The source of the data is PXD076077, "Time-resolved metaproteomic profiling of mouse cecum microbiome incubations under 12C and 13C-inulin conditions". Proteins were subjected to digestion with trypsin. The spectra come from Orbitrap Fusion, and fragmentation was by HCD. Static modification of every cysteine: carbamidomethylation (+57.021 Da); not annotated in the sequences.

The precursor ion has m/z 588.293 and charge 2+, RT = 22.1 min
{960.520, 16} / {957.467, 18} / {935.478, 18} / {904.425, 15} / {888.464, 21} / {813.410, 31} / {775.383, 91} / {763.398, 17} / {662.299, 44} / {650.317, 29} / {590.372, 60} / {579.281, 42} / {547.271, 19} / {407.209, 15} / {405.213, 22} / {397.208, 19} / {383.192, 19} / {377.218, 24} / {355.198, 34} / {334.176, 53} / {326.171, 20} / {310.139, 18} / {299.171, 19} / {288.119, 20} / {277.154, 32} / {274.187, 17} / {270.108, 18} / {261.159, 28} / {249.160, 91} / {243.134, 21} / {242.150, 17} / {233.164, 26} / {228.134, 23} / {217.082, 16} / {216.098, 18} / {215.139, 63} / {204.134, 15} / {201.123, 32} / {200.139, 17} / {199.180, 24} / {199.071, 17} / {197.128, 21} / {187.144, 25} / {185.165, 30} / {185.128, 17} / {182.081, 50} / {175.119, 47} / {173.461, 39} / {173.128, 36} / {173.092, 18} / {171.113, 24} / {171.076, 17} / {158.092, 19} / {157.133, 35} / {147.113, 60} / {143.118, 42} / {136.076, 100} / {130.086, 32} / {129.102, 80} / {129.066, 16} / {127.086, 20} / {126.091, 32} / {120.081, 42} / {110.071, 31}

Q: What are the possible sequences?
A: ESAILDAEAEK
Probability correct: 99%

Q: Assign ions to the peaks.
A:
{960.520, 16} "?" / {957.467, 18} "?" / {935.478, 18} "?" / {904.425, 15} "?" / {888.464, 21} "y(8)" / {813.410, 31} "?" / {775.383, 91} "y(7)" / {763.398, 17} "?" / {662.299, 44} "y(6)" / {650.317, 29} "?" / {590.372, 60} "?" / {579.281, 42} "?" / {547.271, 19} "y(5)" / {407.209, 15} "?" / {405.213, 22} "?" / {397.208, 19} "?" / {383.192, 19} "b(4)-H2O" / {377.218, 24} "?" / {355.198, 34} "?" / {334.176, 53} "?" / {326.171, 20} "?" / {310.139, 18} "?" / {299.171, 19} "?" / {288.119, 20} "b(3)" / {277.154, 32} "?" / {274.187, 17} "?" / {270.108, 18} "b(3)-H2O" / {261.159, 28} "?" / {249.160, 91} "?" / {243.134, 21} "?" / {242.150, 17} "?" / {233.164, 26} "?" / {228.134, 23} "?" / {217.082, 16} "b(2)" / {216.098, 18} "?" / {215.139, 63} "?" / {204.134, 15} "?" / {201.123, 32} "?" / {200.139, 17} "?" / {199.180, 24} "?" / {199.071, 17} "b(2)-H2O" / {197.128, 21} "?" / {187.144, 25} "?" / {185.165, 30} "?" / {185.128, 17} "?" / {182.081, 50} "?" / {175.119, 47} "?" / {173.461, 39} "?" / {173.128, 36} "?" / {173.092, 18} "?" / {171.113, 24} "?" / {171.076, 17} "?" / {158.092, 19} "?" / {157.133, 35} "?" / {147.113, 60} "y(1)" / {143.118, 42} "?" / {136.076, 100} "?" / {130.086, 32} "y(1)-NH3" / {129.102, 80} "y(1)-H2O" / {129.066, 16} "?" / {127.086, 20} "?" / {126.091, 32} "?" / {120.081, 42} "?" / {110.071, 31} "?"

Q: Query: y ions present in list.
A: y1, y5, y6, y7 and y8.

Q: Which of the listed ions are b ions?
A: b2 and b3.

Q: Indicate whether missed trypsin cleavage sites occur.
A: None present.

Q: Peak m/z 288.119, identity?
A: The m/z 288.119 peak is b(3), meaning the first 3 residues (ESA), charge 1+.